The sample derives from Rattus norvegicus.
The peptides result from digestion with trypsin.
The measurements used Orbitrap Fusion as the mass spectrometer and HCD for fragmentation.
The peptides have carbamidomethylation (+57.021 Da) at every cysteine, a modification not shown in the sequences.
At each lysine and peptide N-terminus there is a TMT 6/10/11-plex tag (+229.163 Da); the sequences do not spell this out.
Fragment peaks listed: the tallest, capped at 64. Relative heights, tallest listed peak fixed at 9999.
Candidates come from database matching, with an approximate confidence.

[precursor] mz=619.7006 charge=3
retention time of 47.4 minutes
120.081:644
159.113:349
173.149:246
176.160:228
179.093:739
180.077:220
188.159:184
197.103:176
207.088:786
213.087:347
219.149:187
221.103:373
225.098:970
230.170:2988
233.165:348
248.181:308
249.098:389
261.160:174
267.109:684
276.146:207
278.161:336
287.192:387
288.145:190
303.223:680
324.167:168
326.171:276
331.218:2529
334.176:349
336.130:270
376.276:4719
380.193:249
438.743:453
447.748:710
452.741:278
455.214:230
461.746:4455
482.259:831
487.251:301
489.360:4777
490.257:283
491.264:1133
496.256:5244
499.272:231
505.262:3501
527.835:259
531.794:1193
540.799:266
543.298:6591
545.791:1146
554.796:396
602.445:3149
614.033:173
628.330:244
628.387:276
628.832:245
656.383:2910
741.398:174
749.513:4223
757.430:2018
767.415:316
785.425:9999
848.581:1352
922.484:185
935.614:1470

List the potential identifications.
TPDLEHSVFLLK
ID confidence: 0.99

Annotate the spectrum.
imm(F) (120.081) | int. HS-CO (197.103) | int. HS-H2O (207.088) | int. PD (213.087) | int. HS (225.098) | whole tag (230.170) | int. FL-CO (233.165) | int. EH-H2O (249.098) | int. FL (261.160) | int. EH (267.109) | a1 (303.223) | int. HSV (324.167) | int. PDL (326.171) | b1 (331.218) | int. SVF (334.176) | y1 (376.276) | int. LEH (380.193) | b6-H2O++ (452.741) | int. PDLE (455.214) | b6++ (461.746) | y2 (489.360) | b7-H2O++ (496.256) | b7++ (505.262) | y7-H2O++ (527.835) | b3 (543.298) | b8-H2O++ (545.791) | b8++ (554.796) | y3 (602.445) | b9++ (628.330) | a4 (628.387) | b9++ 13C (628.832) | b4 (656.383) | y4 (749.513) | a5 (757.430) | b5-H2O (767.415) | b5 (785.425) | y5 (848.581) | b6 (922.484) | y6 (935.614)

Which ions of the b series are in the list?
b1, b3, b4, b5, b6, b7, b8 and b9.